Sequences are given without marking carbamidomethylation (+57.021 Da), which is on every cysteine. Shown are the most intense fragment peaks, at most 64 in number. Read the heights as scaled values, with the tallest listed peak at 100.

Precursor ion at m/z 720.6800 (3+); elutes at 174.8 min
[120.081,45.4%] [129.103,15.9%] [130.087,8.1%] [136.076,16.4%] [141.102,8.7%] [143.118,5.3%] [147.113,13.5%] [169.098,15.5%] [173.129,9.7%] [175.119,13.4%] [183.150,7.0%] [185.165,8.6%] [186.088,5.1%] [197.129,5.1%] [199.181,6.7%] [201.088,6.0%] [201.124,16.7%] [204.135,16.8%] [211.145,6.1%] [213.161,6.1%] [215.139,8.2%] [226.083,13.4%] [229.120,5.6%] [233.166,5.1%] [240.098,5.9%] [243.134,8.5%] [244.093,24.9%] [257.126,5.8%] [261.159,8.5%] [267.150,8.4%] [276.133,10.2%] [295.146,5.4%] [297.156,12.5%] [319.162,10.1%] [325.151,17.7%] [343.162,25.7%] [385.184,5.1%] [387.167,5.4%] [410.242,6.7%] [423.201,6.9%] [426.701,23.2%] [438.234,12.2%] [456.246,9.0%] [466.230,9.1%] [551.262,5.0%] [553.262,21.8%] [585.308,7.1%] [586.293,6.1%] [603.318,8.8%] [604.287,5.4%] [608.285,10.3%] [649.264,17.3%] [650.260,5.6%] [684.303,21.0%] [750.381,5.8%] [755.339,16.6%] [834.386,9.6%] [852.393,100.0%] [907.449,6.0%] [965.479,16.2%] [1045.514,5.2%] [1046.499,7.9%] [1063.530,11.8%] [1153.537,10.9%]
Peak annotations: Imm-F = 120.081, y1-H2O = 129.103, y1-NH3 = 130.087, int. PA-CO = 141.102, y1 = 147.113, int. PA = 169.098, int. LP-CO = 183.150, int. VI-CO = 185.165, int. QG = 186.088, y2 = 204.135, int. LP = 211.145, int. VI = 213.161, b2-H2O = 226.083, int. IF-CO = 233.166, b2 = 244.093, int. QQ = 257.126, int. IF = 261.159, int. FF-CO = 267.150, int. FQ = 276.133, int. FF = 295.146, y3 = 319.162, b3-H2O = 325.151, b3 = 343.162, int. PAMS = 387.167, int. FFQ = 423.201, y8++ = 426.701, b4-H2O = 438.234, b4 = 456.246, y4 = 466.230, int. FFQQ = 551.262, y5 = 553.262, b5-H2O = 585.308, b5-NH3 = 586.293, b5 = 603.318, int. PAMSFD = 649.264, y6 = 684.303, b6 = 750.381, y7 = 755.339, y8-H2O = 834.386, y8 = 852.393, y9 = 965.479, b9-H2O = 1045.514, b9-NH3 = 1046.499, b9 = 1063.530, y11 = 1153.537
Putative peptide: ENVIFFQQGMLPAMSFDGK with an M+1 precursor [probable]
Mods: none
Monoisotopic mass: 2158.0227 Da
Protein match: UDP-N-acetylhexosamine pyrophosphorylase (UAP1, Q16222)
Residues the ladder does not order: E1-N2

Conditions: The sample analysed here came from Homo sapiens. The sample: run type: fraction series; strain: HEK293; material: cells; dose: 250 µg peptide; fraction: 02. The protease used was trypsin. Fragmentation: HCD.